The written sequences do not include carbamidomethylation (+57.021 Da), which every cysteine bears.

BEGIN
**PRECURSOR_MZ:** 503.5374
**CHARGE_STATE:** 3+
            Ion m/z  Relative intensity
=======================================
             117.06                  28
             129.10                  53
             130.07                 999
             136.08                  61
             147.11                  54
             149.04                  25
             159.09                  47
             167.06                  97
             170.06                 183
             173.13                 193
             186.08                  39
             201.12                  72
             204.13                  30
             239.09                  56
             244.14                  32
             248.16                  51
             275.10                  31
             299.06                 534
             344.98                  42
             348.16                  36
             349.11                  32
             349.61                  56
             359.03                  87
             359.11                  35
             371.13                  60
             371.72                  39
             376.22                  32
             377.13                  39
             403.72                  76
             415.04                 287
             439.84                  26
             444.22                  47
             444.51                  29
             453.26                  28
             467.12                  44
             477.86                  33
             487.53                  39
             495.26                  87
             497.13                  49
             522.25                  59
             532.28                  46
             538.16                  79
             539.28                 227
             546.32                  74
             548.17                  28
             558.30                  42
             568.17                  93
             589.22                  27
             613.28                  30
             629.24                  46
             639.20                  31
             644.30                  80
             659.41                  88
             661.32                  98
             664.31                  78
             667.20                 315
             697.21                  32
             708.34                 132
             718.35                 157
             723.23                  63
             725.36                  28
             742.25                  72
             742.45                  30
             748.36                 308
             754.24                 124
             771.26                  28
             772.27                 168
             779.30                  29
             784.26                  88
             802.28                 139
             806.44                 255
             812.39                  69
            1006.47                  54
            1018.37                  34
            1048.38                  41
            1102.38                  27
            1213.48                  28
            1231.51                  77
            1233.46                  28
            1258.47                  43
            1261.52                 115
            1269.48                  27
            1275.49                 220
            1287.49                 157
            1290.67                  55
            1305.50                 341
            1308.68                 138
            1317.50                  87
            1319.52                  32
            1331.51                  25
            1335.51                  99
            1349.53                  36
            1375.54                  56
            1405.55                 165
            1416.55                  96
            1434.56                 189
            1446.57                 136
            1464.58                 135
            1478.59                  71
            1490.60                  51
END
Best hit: SRAEAESWYQTK, carrying an iron(III) ion in place of three protons (+52.911 Da) at an undetermined site (possible, 40%)
Neutral mass: 1507.590 Da
Assignments:
* 147.11 = y(1)
* 248.16 = y(2)
* 376.22 = y(3)
* 539.28 = y(4)
* 725.36 = y(5)
* 812.39 = y(6)
* 244.14 = b(2)
* 497.13 = b(4)
* 568.17 = b(5)
* 697.21 = b(6)
* 349.11 = b(6)^2
* 129.10 = y(1)-18
* 522.25 = y(4)-17
* 708.34 = y(5)-17
* 136.08 = Y immonium
* 159.09 = W immonium

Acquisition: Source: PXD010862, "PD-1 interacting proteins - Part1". The sample originates from Mus musculus. Recorded for this sample: material: CD4+ effector T cells; extract: Strep-Tactin affinity purification of PD-1 complexes. Cleavage enzyme: trypsin. Data acquired on Orbitrap Fusion Lumos. Charge deconvolution was applied to those fragments whose charge was readable.